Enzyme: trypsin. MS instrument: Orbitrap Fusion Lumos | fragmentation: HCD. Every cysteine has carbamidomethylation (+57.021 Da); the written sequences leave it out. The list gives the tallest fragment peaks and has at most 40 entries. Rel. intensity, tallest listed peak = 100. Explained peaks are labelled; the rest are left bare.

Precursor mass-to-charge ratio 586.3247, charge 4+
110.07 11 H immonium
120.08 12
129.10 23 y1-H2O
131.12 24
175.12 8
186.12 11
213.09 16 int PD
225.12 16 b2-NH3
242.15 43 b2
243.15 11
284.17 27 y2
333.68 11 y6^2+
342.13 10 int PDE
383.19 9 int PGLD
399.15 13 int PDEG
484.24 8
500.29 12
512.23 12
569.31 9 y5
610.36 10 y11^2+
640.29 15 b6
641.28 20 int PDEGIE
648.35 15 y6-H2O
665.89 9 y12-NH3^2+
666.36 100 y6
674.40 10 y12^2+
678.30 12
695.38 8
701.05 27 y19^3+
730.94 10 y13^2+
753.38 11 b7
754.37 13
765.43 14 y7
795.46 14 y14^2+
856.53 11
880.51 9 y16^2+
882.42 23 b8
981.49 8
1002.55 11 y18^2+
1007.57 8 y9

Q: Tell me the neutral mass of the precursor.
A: It comes to 2341.270 Da, via (m/z − 1.00728) × 4.

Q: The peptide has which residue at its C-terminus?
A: Lysine (K)

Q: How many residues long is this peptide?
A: Peptide length = 21 residues.

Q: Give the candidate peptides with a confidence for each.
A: LQPDEGIEIQVLNKVPGLDHK
Assignment confidence: 0.99

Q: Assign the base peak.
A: The peak at m/z 666.36 is the ion y6, which here means the last 6 residues (PGLDHK), charge 1+.

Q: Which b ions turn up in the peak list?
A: b2, b6, b7 and b8.

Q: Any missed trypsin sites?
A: The missed-cleavage count is 1, with no cut after K14.

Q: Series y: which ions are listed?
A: y2, y5, y6, y7, y9, y11, y12, y13, y14, y16, y18 and y19.